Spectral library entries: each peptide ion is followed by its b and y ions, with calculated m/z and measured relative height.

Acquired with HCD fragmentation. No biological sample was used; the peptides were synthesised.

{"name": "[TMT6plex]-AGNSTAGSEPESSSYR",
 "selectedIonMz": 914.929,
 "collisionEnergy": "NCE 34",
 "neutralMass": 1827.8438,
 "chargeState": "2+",
 "mz_values": [175.12, 301.21, 338.18, 358.23, 472.27, 559.30, 599.28, 660.35, 731.39, 788.41, 825.37, 875.44, 1004.48, 1098.47, 1169.51, 1230.58, 1270.55, 1357.59, 1528.65],
 "intensity_values": [3635, 2727, 909, 1818, 2727, 1818, 4546, 1818, 2727, 909, 10000, 2727, 9092, 2727, 1818, 2727, 909, 909, 1818],
 "label": ["y1", "b1", "y2", "b2", "b3", "b4", "y5", "b5", "b6", "b7", "y7", "b8", "b9", "y10", "y11", "b11", "y12", "y13", "y15"]}

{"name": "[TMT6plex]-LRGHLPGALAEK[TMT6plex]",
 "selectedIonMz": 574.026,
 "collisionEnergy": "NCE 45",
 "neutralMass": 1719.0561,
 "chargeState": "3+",
 "mz_values": [250.18, 253.16, 278.69, 343.25, 347.22, 376.28, 403.76, 452.29, 480.80, 499.36, 505.32, 516.32, 556.38, 572.86, 576.36, 608.38, 689.44, 693.44, 760.48, 806.52, 817.50, 914.55, 960.59, 1031.63],
 "intensity_values": [1000, 300, 900, 3701, 3999, 10000, 2300, 1600, 5000, 2100, 5898, 2900, 2500, 900, 7798, 500, 2800, 5298, 1400, 2200, 2800, 2200, 600, 500],
 "label": ["b2++", "y2++", "b3++", "b1", "b4++", "y1", "b5++", "b6++", "b7++", "b2", "y2", "b8++", "b3", "b9++", "y3", "b10++", "y4", "b4", "y5", "b5", "y6", "y7", "b7", "b8"]}

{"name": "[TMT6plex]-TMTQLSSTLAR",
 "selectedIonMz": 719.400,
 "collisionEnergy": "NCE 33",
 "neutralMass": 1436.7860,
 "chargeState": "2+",
 "mz_values": [175.12, 246.16, 331.22, 359.24, 460.29, 462.26, 488.77, 547.32, 563.31, 634.35, 691.36, 747.44, 804.45, 875.49, 891.48, 976.54, 978.51, 1079.56, 1107.58, 1192.64, 1263.68],
 "intensity_values": [10000, 600, 5098, 600, 400, 3301, 300, 600, 2200, 2100, 5200, 2500, 3101, 1700, 1600, 3201, 1100, 1899, 3799, 1300, 2400],
 "label": ["y1", "y2", "b1", "y3", "y4", "b2", "y9++", "y5", "b3", "y6", "b4", "y7", "b5", "y8", "b6", "y9", "b7", "b8", "y10", "b9", "b10"]}

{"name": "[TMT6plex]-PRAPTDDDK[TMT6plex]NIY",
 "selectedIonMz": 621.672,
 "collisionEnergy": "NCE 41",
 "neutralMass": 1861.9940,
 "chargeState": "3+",
 "mz_values": [182.08, 242.17, 277.68, 295.17, 376.73, 434.25, 483.32, 491.76, 549.27, 554.36, 690.85, 727.90, 752.46, 766.47, 784.93, 867.49, 881.49, 982.52, 996.52, 1097.54, 1111.55, 1309.65, 1380.68],
 "intensity_values": [2300, 4700, 800, 600, 900, 10000, 1000, 5000, 6001, 400, 200, 700, 200, 1700, 2800, 1500, 800, 900, 800, 1700, 200, 200, 200],
 "label": ["y1", "b2++", "b3++", "y2", "b5++", "b6++", "b2", "b7++", "b8++", "b3", "y10++", "b9++", "b5", "y4", "b10++", "b6", "y5", "b7", "y6", "b8", "y7", "y9", "y10"]}

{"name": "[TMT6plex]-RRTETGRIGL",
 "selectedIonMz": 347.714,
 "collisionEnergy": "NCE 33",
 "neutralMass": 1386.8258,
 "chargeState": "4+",
 "mz_values": [132.10, 181.46, 189.12, 193.64, 215.14, 258.16, 308.69, 310.85, 322.21, 362.88, 400.58, 419.58, 465.77, 515.33, 616.38, 745.42, 846.47],
 "intensity_values": [10000, 2413, 6206, 1035, 2069, 6206, 6553, 1724, 1724, 6553, 2069, 3103, 6553, 7930, 7241, 3447, 2069],
 "label": ["y1", "b2+++", "y2", "b1++", "b3+++", "b4+++", "y6++", "b6+++", "b3++", "b7+++", "b8+++", "b9+++", "b6++", "y5", "y6", "y7", "y8"]}

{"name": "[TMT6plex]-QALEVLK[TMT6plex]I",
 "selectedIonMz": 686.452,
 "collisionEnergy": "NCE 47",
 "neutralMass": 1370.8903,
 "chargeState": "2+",
 "mz_values": [358.23, 429.27, 489.36, 542.35, 602.44, 671.39, 701.51, 770.46, 830.55, 883.55, 943.64, 1014.68],
 "intensity_values": [10000, 7402, 3701, 4700, 2000, 9399, 1000, 3601, 1000, 1000, 300, 300],
 "label": ["b1", "b2", "y2", "b3", "y3", "b4", "y4", "b5", "y5", "b6", "y6", "y7"]}

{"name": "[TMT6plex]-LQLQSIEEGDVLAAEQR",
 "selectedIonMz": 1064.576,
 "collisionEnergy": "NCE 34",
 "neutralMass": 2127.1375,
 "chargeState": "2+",
 "mz_values": [175.12, 303.18, 343.25, 471.31, 503.26, 574.29, 584.40, 687.38, 712.46, 786.45, 799.49, 912.57, 958.50, 1041.61, 1087.54, 1170.66, 1216.58, 1329.66, 1342.71, 1416.70, 1441.77, 1544.76, 1554.86, 1657.84, 1785.90],
 "intensity_values": [3501, 6401, 7402, 9902, 1700, 1801, 5898, 2100, 7002, 10000, 4299, 3401, 3701, 3000, 3000, 1700, 2900, 1100, 4500, 3501, 1400, 1700, 900, 1700, 800],
 "label": ["y1", "y2", "b1", "b2", "y4", "y5", "b3", "y6", "b4", "y7", "b5", "b6", "y9", "b7", "y10", "b8", "y11", "y12", "b10", "y13", "b11", "y14", "b12", "y15", "y16"]}

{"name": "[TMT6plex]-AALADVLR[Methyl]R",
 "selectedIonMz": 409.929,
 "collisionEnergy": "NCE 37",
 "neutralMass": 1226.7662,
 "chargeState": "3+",
 "mz_values": [175.12, 229.66, 279.20, 301.21, 336.71, 345.24, 372.24, 428.77, 458.32, 464.29, 485.33, 527.33, 556.37, 557.39, 671.39, 743.45, 770.46, 883.55],
 "intensity_values": [3999, 500, 10000, 1899, 400, 300, 5498, 400, 500, 1000, 3899, 400, 1300, 500, 5098, 300, 600, 200],
 "label": ["y1", "y3++", "y4++", "b1", "y5++", "y2", "b2", "y7++", "y3", "y8++", "b3", "b8++", "b4", "y4", "b5", "y6", "b6", "b7"]}

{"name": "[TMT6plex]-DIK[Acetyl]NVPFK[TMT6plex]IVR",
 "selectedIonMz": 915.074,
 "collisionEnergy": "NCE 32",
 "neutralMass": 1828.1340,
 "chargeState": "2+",
 "mz_values": [175.12, 274.19, 345.20, 387.27, 458.28, 494.83, 544.36, 601.38, 686.44, 721.94, 742.43, 742.98, 744.53, 778.48, 828.02, 841.50, 891.60, 988.65, 1087.72, 1201.76, 1371.87, 1442.88, 1484.95, 1555.96, 1655.03],
 "intensity_values": [3999, 700, 10000, 600, 4199, 1000, 600, 500, 1200, 2400, 7402, 6299, 300, 2200, 1801, 6099, 400, 9399, 1899, 3501, 3000, 500, 2700, 300, 900],
 "label": ["y1", "y2", "b1", "y3", "b2", "y6++", "y7++", "y8++", "y9++", "b8++", "b4", "y10++", "y4", "b9++", "b10++", "b5", "y5", "y6", "y7", "y8", "y9", "b8", "y10", "b9", "b10"]}

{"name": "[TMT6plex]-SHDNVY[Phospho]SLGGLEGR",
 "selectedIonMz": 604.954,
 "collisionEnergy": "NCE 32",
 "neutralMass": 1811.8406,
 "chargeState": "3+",
 "mz_values": [175.12, 227.63, 232.14, 285.15, 317.20, 342.17, 361.18, 391.70, 454.26, 474.27, 513.22, 531.29, 556.73, 565.77, 569.29, 588.31, 641.79, 670.30, 683.33, 701.39, 782.40, 788.43, 1025.43, 1031.46],
 "intensity_values": [1300, 300, 1400, 1400, 200, 10000, 600, 3501, 800, 400, 4800, 2000, 2300, 300, 1200, 8501, 400, 200, 1300, 2200, 500, 4900, 200, 2900],
 "label": ["y1", "b2++", "y2", "b3++", "b1", "b4++", "y3", "b5++", "b2", "y4", "b6++", "y5", "b7++", "y10++", "b3", "y6", "b9++", "b10++", "b4", "y7", "b5", "y8", "b6", "y9"]}

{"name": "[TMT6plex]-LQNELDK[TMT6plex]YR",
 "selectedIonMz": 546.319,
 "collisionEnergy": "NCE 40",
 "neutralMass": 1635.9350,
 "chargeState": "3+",
 "mz_values": [175.12, 338.18, 343.25, 348.22, 405.74, 462.28, 471.31, 526.80, 583.82, 585.36, 647.85, 650.39, 695.44, 714.40, 731.92, 810.47, 827.48, 923.55, 942.51, 1166.64],
 "intensity_values": [5801, 900, 4299, 10000, 1000, 3201, 4399, 600, 600, 3799, 2000, 1899, 1300, 3999, 2900, 600, 700, 400, 2800, 400],
 "label": ["y1", "y2", "b1", "y3++", "y4++", "y5++", "b2", "y6++", "y7++", "b3", "y8++", "b7++", "y3", "b4", "b8++", "y4", "b5", "y5", "b6", "y7"]}

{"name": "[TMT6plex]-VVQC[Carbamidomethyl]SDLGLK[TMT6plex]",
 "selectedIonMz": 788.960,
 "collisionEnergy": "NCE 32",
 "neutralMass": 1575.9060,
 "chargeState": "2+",
 "mz_values": [329.24, 376.28, 428.31, 489.36, 546.38, 556.37, 659.47, 716.40, 774.49, 803.43, 861.52, 918.46, 1021.55, 1031.54, 1088.56, 1149.61, 1201.64, 1248.68],
 "intensity_values": [10000, 6802, 6401, 1700, 4900, 3701, 8701, 1500, 1500, 800, 2500, 8198, 3799, 2400, 2700, 3899, 2500, 6299],
 "label": ["b1", "y1", "b2", "y2", "y3", "b3", "y4", "b4", "y5", "b5", "y6", "b6", "y7", "b7", "b8", "y8", "b9", "y9"]}